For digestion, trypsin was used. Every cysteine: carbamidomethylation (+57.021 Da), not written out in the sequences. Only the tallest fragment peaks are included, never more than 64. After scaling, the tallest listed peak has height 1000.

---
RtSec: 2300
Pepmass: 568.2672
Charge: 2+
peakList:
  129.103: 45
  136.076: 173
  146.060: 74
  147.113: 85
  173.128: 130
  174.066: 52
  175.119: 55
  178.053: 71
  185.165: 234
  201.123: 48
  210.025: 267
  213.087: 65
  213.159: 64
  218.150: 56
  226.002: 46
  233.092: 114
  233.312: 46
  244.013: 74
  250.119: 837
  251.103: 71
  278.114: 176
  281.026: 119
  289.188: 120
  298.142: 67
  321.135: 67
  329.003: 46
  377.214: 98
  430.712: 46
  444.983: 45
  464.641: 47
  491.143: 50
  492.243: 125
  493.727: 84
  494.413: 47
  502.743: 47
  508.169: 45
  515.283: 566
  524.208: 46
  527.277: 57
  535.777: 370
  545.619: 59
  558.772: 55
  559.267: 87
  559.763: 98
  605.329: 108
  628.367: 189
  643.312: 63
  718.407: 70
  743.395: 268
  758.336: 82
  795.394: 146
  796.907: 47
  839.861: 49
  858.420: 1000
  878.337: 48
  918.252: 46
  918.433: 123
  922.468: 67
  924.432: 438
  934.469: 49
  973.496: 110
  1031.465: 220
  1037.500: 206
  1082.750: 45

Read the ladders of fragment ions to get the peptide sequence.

Precursor (2+) at m/z 568.2672: neutral mass 1134.520 Da.

y ladder as read from the C-terminus, with water plus a proton (19.018) as the base:
y1 147.113: +128.095 = K
y2 218.150: +71.037 = A
y3 289.188: +71.038 = A
y5 515.283: +226.095 = a mass that would fit E + P
y6 628.367: +113.084 = L/I
y7 743.395: +115.028 = D
y8 858.420: +115.025 = D
Between the last y ion and the whole peptide (MH+): 277.11 = a mass that would fit N + Y

Starting from a proton (1.007), the b series reads from the N-terminus:
b2 278.114: +277.107 = a mass that would fit N + Y
b4 508.169: +230.055 = perhaps D + D

Sequence with mass gaps: [277.107 Da]DDL[226.095 Da]AAK. Any L could be I.

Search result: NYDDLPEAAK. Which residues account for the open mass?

277.107 = NY (calculated 277.106)
226.095 = PE (calculated 226.095)
The whole peptide comes to 1134.519 Da, against 1134.520 measured.

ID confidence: near certain
Assigned peaks:
129.103  y1-H2O
136.076  imm. Y
147.113  y1
201.123  y2-NH3
218.150  y2
250.119  a2
278.114  b2
289.188  y3
298.142  int PEA
491.143  b4-NH3
508.169  b4
515.283  y5
559.267  p-H2O^2
628.367  y6
743.395  y7
858.420  y8